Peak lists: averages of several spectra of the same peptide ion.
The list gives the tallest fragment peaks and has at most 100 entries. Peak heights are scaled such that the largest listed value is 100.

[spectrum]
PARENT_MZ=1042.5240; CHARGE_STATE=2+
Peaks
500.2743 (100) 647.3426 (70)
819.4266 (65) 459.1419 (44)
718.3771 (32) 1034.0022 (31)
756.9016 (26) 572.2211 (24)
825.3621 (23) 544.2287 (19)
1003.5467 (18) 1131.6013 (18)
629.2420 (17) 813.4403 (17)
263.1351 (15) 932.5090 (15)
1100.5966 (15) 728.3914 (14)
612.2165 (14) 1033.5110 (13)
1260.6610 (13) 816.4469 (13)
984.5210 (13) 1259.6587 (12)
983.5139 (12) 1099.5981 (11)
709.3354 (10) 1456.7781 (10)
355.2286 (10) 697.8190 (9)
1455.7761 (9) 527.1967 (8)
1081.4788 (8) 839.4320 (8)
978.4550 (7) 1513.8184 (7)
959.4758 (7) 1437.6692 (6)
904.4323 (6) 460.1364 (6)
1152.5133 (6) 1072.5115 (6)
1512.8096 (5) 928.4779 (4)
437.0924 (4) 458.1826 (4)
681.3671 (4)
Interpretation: DNNDLGPVQQAITAFPEVR - 99%
Modified residues: none
Calculated mass: 2083.0334 Da
Peak annotations: 500.2743 (y4), 647.3426 (y5), 718.3771 (y6), 819.4266 (y7), 932.5090 (y8), 1003.5467 (y9), 1131.6013 (y10), 1259.6587 (y11), 1455.7761 (y13), 728.3914 (y13^2+), 1512.8096 (y14), 756.9016 (y14^2+), 813.4403 (y15^2+), 459.1419 (b4), 572.2211 (b5), 629.2420 (b6), 825.3621 (b8), 1081.4788 (b10), 1152.5133 (b11), 1437.6692 (b14), 612.2165 (b6-NH3), 544.2287 (a5), 1033.5110 (precursor-H2O^2+), 1034.0022 (precursor-NH3^2+), 1260.6610 (y11 iso1), 1456.7781 (y13 iso1), 1513.8184 (y14 iso1)

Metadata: Species: Zea mays. Fragmentation used: CID.